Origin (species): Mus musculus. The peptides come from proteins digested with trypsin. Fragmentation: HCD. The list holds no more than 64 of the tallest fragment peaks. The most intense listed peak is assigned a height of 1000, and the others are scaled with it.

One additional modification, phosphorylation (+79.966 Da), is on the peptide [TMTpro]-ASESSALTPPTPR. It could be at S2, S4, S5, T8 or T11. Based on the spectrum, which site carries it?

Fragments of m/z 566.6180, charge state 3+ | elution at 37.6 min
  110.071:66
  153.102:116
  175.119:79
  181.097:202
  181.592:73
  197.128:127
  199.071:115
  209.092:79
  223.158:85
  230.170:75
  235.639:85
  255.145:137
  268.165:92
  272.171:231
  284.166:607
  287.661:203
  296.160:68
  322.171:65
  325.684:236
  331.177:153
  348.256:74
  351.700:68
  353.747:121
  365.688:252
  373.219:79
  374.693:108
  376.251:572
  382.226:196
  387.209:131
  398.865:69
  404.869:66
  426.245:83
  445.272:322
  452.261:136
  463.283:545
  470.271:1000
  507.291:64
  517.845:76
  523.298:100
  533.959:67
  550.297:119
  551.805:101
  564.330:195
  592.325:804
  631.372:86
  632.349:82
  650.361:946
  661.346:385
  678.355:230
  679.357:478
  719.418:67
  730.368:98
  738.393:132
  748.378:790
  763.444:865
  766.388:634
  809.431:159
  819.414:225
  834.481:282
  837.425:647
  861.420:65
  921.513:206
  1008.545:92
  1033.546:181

Result: site T8, [TMTpro]-ASESSALT[Phospho]PPTPR. Ion(s) b5 at 766.388, b6 at 837.425 and y7 at 861.420: match for T8, no match for S5. Checked against y4++ at 235.639, y5++ at 284.166 and y4 at 470.271: T8 fits, no fit for T11. Modification at T8 explains b4 at 679.357, b5 at 766.388 and b6 at 837.425; modification at S4 does not.

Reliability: 0.99
Fragment assignments:
y1 +R: 175.119
y2 +P: 272.171
y3 +T: 373.219
y4 +P: 470.271
y4++: 235.639
y5++ +P: 284.166
y7 +LT[Phospho]: 861.420
b1 +[TMTpro]-A: 376.251
b2 +S: 463.283
b3 +E: 592.325
b4 +S: 679.357
b5 +S: 766.388
b6 +A: 837.425
y2-NH3: 255.145
y4-H2O: 452.261
y5-NH3: 550.297
y6-H3PO4: 650.361
y6-H3PO4++: 325.684
y7-H3PO4: 763.444
y7-H3PO4++: 382.226
y8-H3PO4: 834.481
y9-H3PO4: 921.513
y10-H3PO4: 1008.545
b2-H2O: 445.272
b4-H2O: 661.346
b5-H2O: 748.378
b6-H2O: 819.414
b8-H3PO4: 1033.546
a1: 348.256
a3: 564.330
a5: 738.393
a6: 809.431
precursor-H3PO4+++: 533.959
int(PPT): 296.160